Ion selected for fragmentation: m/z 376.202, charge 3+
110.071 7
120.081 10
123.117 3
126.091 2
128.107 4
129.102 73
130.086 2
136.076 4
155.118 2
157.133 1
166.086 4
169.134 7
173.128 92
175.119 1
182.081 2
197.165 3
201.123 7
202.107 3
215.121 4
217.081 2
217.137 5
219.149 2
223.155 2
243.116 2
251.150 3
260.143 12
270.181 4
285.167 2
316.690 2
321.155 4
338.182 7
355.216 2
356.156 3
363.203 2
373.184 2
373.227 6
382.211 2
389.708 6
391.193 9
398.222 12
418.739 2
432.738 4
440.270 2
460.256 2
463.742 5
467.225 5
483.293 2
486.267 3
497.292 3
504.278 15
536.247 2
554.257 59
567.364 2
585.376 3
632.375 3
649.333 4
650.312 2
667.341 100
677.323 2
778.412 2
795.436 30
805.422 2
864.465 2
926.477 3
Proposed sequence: SLMKISERY (firm, 99%)
Chemical formula: C49H83N13O15S; Monoisotopic mass: 1125.5852 Da; Backbone bonds with an ion: 7 of 8; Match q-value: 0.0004
Peak identities: 182.081 y1+ +Y; 338.182 y2+ +R; 467.225 y3+ +E; 554.257 y4+ +S; 667.341 y5+ +I; 795.436 y6+ +K; 398.222 y6++; 926.477 y7+ +M; 463.742 y7++; 201.123 b2+ +SL; 460.256 b4+ +MK; 321.155 y2-NH3+; 536.247 y4-H2O+; 649.333 y5-H2O+; 650.312 y5-NH3+; 778.412 y6-NH3+; 389.708 y6-NH3++; 173.128 a2+; 217.081 internal SE; 260.143 internal MK; 373.184 internal SER; 373.227 internal LMK; 486.267 internal ISER; 136.076 immonium Y

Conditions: Sample origin: Homo sapiens. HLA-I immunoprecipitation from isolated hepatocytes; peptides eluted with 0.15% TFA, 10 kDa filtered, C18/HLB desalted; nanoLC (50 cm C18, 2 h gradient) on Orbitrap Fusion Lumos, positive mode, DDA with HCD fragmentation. Conditions of this sample: extract: HLA-I bound peptides (immunoprecipitation). The peptides were not produced by a protease digestion step. Run on Orbitrap Fusion Lumos, fragmented with HCD.